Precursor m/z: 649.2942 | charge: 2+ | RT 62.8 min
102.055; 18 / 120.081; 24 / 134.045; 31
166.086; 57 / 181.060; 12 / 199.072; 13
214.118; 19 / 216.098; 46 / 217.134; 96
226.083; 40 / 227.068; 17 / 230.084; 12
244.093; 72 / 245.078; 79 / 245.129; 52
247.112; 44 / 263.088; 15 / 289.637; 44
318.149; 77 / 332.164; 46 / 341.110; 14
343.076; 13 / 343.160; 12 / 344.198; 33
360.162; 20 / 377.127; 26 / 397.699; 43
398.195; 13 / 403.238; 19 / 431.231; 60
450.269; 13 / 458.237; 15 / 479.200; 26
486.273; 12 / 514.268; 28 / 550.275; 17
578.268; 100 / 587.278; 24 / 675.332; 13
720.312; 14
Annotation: imm. E 102.055; imm. F 120.081; y1+ 134.045; y2-H2O+ 245.078; b2+ 247.112; y2+ 263.088; b3+ 318.149; internal-M(ox)AL 332.164; internal-VNE 343.160; internal-PFV 344.198; y3+ 377.127; a4+ 403.238; b4+ 431.231; internal-PFVN 458.237; internal-M(ox)ALM(ox) 479.200; b5-CH4SO+ 514.268; a5+ 550.275; b5+ 578.268; b6+ 675.332; y6+ 720.312
First choice: VM(ox)ALM(ox)PFVNED (99%)
Mods: oxidation on M2 and oxidation on M5
Elemental formula: C56H88N12O19S2
Calculated mass: 1296.5730 Da
Precursor mass error: +0.6 ppm
Species: Streptococcus pneumoniae
Stretches of unproven order: V1-M2, F7-V8

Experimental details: Species in the dataset: Streptococcus pneumoniae TIGR4 and Streptococcus pneumoniae D39. Proteins were subjected to digestion with trypsin. Data were collected with HCD fragmentation on Q Exactive HF.